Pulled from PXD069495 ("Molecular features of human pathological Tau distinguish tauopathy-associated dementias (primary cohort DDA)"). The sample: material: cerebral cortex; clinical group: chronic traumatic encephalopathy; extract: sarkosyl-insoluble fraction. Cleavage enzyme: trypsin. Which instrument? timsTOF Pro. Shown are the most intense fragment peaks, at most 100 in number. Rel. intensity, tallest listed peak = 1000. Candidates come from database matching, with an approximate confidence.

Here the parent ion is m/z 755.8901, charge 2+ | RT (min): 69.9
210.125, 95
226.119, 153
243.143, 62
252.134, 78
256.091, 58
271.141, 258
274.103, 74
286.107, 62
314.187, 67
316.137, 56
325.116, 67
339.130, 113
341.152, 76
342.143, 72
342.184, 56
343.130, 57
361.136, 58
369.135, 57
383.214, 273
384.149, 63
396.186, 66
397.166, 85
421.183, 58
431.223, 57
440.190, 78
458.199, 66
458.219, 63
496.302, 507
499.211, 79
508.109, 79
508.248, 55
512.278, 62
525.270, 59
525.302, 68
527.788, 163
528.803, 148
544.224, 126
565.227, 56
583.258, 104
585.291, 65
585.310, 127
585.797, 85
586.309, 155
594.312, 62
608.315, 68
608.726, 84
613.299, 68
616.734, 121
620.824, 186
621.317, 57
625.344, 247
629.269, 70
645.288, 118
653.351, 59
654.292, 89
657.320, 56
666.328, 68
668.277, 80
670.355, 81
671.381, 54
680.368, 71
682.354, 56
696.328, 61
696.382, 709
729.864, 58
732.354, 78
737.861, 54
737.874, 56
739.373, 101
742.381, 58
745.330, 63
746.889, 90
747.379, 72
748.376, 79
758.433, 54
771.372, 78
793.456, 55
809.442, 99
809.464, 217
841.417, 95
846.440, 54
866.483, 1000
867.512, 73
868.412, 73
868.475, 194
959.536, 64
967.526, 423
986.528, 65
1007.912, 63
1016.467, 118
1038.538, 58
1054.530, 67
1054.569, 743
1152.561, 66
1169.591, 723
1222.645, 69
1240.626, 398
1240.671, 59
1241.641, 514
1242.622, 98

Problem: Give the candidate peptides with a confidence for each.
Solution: GNVADSTGLAELAHR
ID confidence: 0.99

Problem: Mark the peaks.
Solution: 866.483 (y8); 1054.569 (y10); 1169.591 (y11); 696.382 (y6); 496.302 (y4); 967.526 (y9); 1240.626 (y12); 383.214 (y3); 271.141 (b3); 625.344 (y5); 809.464 (y7); 620.824 (y12 2+); 527.788 (y10 2+); 645.288 (b7); 746.889 (p-H2O 2+); 585.797 (y11 2+ M+1); 670.355 (y13 2+); 274.103 (internal-ADS); 868.412 (b10-H2O); 747.379 (p-NH3 2+); 608.315 (y5-NH3); 1152.561 (y11-NH3); 585.291 (y11 2+); 243.143 (a3); 361.136 (internal-DSTG); 342.184 (b4)

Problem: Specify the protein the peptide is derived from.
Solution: Isoform 1 of UDP-N-acetylglucosamine--peptide N-acetylglucosaminyltransferase 110 kDa subunit (OGT, O15294-3), residues 6 to 20.

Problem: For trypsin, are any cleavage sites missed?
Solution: None.

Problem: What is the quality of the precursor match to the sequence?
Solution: The computed m/z is 755.8841; the error is therefore +8.0 ppm.